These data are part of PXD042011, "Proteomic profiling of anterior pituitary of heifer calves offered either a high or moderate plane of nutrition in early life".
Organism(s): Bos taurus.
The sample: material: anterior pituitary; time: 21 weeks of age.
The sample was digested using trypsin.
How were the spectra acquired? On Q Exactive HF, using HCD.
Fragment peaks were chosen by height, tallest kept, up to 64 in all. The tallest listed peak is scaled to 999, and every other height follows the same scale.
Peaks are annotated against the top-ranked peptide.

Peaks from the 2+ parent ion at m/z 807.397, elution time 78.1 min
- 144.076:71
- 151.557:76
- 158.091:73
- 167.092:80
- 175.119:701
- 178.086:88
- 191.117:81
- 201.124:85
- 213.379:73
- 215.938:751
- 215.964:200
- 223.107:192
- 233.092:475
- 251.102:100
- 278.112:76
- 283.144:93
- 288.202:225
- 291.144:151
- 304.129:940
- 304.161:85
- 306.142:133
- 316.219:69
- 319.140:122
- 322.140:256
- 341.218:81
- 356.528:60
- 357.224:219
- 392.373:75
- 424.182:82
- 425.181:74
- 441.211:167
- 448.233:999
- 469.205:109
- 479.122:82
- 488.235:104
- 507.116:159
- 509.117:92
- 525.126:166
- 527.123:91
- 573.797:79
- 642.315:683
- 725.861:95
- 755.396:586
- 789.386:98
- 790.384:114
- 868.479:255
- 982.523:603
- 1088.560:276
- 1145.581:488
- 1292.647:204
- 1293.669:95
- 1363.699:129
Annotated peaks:
* 175.119 = y1
* 288.202 = y2
* 448.233 = y3
* 642.315 = y4
* 755.396 = y5
* 868.479 = y6
* 982.523 = y7
* 1145.581 = y8
* 1292.647 = y9
* 1363.699 = y10
* 725.861 = y11++
* 251.102 = b2
* 322.140 = b3
* 469.205 = b4
* 158.091 = y1-NH3
* 233.092 = b2-H2O
* 304.129 = b3-H2O
* 223.107 = a2
* 441.211 = a4
* 278.112 = int YN
* 306.142 = int SAF
* 341.218 = int NLL
* 425.181 = int FYN
Interpretation: YSAFYNLLH[+57.0215]C[+57.0215]LR
How sure: good
Alternative assignments: n/a
Modifications: carbamidomethylation on H9 and carbamidomethylation on C10 | Molecular formula: C74H108N20O19S | Monoisotopic mass: 1612.7820 Da | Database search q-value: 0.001 | Observed mass: 1612.779 Da | Stretches of unproven order: none